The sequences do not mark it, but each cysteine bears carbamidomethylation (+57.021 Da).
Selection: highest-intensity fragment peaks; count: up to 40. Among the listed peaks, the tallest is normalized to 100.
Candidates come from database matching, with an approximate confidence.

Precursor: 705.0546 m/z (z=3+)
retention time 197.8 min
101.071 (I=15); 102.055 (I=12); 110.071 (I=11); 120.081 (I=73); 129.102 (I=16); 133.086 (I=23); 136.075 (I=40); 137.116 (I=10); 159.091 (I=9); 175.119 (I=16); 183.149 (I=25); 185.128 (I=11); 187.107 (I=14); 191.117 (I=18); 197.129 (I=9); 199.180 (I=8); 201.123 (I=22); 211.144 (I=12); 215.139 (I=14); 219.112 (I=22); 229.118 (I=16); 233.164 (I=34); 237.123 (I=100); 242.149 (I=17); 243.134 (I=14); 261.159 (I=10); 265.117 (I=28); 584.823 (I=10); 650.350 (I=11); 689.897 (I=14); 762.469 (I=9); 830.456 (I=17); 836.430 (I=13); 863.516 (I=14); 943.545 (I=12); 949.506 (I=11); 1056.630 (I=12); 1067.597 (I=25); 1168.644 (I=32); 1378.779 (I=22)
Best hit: TYLDIEPITGFTLQFAKR - 90%
Mods: none
Calculated mass: 2112.1255 Da
Intensity explained: 74%
From protein: Platelet glycoprotein 4 (CD36, P16671)
Taxon: Homo sapiens
Precursor neutral mass: 2112.142 Da
Stretches of unproven order: T1-Y2, L3-E6, P7-I8, G10-F11, L13-Q14, F15-K17
Identified fragments: Imm-Q = 101.071 | Imm-E = 102.055 | Imm-F = 120.081 | Imm-Y = 136.075 | y1+ = 175.119 | int PI-CO = 183.149 | int FA-CO = 191.117 | int IT-H2O = 197.129 | int LD-CO = 201.123 | int PI = 211.144 | int IT = 215.139 | int FA = 219.112 | int LD = 229.118 | a2+ = 237.123 | int LQ = 242.149 | int IE = 243.134 | y4++ = 261.159 | b2+ = 265.117 | y10++ = 584.823 | y12++ = 689.897 | y6+ = 762.469 | y7+ = 863.516 | y9+ = 1067.597 | y10+ = 1168.644 | y12+ = 1378.779

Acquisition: Organism of origin: Homo sapiens. The digestion used trypsin. Fragmentation = HCD.